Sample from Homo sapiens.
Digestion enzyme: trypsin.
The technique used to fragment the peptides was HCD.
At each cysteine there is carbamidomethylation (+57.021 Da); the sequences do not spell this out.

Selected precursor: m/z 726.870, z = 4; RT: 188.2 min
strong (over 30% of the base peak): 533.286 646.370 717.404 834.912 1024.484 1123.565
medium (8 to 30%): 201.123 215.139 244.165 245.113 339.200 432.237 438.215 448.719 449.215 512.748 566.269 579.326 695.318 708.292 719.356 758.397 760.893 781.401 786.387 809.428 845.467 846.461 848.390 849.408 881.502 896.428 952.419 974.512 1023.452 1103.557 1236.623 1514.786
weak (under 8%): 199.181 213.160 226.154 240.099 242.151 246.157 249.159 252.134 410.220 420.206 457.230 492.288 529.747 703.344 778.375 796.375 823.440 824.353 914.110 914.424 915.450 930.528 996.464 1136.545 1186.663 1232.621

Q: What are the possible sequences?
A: LQIHSMADQVLPPGWQEEQAITWAR
Assignment confidence: near certain, 99%

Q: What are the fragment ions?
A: y14²⁺ 834.912; b9 1024.484; y4 533.286; y6 717.404; b10 1123.565; y5 646.370; b8 896.428; b9²⁺ 512.748; y7 845.467; y13²⁺ 786.387; b7 781.401; y9 1103.557; y8 974.512; int(PPGWQE) 695.318; int(IT) 215.139; y3 432.237; b5 579.326; b8²⁺ 448.719; int(PPGW) 438.215; b2 242.151; int(PPG) 252.134; y2 246.157; int(VL) 213.160; b4 492.288

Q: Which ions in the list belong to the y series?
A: y2, y3, y4, y5, y6, y7, y8, y9, y13 and y14.

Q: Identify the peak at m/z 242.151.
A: Identity of m/z 242.151: b2 - the first 2 residues (LQ), charge 1+.